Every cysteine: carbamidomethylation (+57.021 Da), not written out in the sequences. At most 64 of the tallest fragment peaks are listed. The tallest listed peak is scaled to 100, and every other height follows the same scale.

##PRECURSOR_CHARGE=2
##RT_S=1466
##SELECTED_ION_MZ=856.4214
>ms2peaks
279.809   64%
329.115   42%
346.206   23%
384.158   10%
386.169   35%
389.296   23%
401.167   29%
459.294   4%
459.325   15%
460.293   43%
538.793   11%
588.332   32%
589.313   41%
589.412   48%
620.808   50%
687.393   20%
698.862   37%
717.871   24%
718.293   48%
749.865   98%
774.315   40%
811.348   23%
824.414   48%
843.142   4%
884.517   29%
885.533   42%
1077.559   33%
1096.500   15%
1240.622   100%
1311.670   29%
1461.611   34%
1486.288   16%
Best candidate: DVDAAYM[Oxidation]N[Deamidated]KVELQAK - weak
Peak assignments:
- 346.21: y3 +QAK
- 459.29: y4 +L
- 588.33: y5 +E
- 687.39: y6 +V
- 1077.56: y9 +M[Oxidation]N[Deamidated]K
- 1240.62: y10 +Y
- 620.81: y10(2+)
- 1311.67: y11 +A
- 401.17: b4
- 824.41: precursor-CH4SO(2+)

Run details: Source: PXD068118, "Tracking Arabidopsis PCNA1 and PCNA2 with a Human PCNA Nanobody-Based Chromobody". Sampled organism(s): Arabidopsis thaliana. Recorded for this sample: material: flower buds; treatment: pull-down with RFP-Trap; extract: formaldehyde cross-linked RFP-Trap immunoprecipitate. Peptides were produced with trypsin as the protease. Spectrometer: timsTOF Pro 2.